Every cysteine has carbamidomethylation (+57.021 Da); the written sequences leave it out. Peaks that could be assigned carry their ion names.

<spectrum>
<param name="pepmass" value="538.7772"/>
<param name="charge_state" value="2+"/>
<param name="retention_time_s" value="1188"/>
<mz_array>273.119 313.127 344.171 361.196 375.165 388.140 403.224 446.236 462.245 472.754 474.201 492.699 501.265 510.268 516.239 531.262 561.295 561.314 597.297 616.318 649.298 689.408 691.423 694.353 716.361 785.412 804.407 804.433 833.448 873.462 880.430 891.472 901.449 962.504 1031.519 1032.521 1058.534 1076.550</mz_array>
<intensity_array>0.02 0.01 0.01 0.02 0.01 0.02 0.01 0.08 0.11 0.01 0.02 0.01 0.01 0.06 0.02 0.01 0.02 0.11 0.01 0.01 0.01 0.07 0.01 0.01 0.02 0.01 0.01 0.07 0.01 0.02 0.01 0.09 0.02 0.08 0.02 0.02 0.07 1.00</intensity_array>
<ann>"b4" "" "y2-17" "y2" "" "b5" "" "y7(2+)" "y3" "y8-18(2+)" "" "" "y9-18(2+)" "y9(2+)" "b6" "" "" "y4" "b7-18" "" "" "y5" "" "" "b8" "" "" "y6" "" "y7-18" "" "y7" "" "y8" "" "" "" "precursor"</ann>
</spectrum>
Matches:
* GGASDKVTWR (confidence 0.99)
Formula: C46H73N15O15; Error: -1.1 ppm; Share of listed intensity explained: 85%; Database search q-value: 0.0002; Source protein: Vitamin B12 receptor (CCNA_01826, A0A0H3C7I0); Protein positions: 196-205; Taxon: Caulobacter vibrioides; Neutral mass: 1075.540 Da; Residues whose order the peaks leave open: W9-R10

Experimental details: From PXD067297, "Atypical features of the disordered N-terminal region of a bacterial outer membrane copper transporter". In terms of species, the sample is from Caulobacter vibrioides NA1000. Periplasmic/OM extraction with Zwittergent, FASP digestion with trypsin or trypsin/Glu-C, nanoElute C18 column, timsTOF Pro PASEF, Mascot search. Sample details: strain: NA1000; medium: PYE. Peptides were generated by digestion with trypsin. Instrument | timsTOF Pro.